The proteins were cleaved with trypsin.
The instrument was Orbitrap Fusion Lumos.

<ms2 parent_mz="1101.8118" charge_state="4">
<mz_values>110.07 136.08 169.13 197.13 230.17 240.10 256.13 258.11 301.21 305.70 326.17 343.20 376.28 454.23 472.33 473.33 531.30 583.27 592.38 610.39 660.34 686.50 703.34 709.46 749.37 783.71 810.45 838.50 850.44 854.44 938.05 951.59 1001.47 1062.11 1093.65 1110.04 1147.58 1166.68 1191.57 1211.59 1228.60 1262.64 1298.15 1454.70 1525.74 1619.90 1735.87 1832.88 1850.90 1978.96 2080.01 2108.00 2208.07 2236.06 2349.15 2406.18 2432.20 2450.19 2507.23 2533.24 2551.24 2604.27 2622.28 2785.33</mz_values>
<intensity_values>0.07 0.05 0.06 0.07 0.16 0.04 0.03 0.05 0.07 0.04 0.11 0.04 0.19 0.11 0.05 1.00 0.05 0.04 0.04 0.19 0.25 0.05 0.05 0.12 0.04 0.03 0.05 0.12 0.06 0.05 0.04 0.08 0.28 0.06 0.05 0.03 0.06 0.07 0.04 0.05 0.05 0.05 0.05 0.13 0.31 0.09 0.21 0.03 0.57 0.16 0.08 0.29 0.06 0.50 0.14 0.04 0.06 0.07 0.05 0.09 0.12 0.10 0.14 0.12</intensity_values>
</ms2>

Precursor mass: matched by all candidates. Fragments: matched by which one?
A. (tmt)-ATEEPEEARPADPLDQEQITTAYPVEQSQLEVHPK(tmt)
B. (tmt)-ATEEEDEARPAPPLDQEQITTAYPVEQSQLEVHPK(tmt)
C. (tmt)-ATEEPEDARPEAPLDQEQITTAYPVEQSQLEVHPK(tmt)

C, that is, (tmt)-ATEEPEDARPEAPLDQEQITTAYPVEQSQLEVHPK(tmt).

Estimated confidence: 0.99
Fragment annotation: imm. H 110.07 | imm. Y 136.08 | internal-PV-28 169.13 | internal-PV 197.13 | cleaved tag 230.17 | internal-QE-18 240.10 | internal-QE 258.11 | b1 301.21 | y3^2+ 305.70 | internal-PLD 326.17 | internal-QIT 343.20 | y1 376.28 | internal-PLDQ 454.23 | y2 473.33 | b3 531.30 | internal-PLDQE 583.27 | y3-18 592.38 | y3 610.39 | b4 660.34 | y4 709.46 | y12^2+ 810.45 | y5 838.50 | y6 951.59 | b7 1001.47 | y8 1166.68 | b9 1228.60 | b11 1454.70 | b12 1525.74 | y12 1619.90 | b14 1735.87 | b15-18 1832.88 | b15 1850.90 | b16 1978.96 | a17 2080.01 | b17 2108.00 | a18 2208.07 | b18 2236.06 | b19 2349.15 | b20-18 2432.20 | b20 2450.19 | b21-18 2533.24 | b21 2551.24 | b22-18 2604.27 | b22 2622.28 | b23 2785.33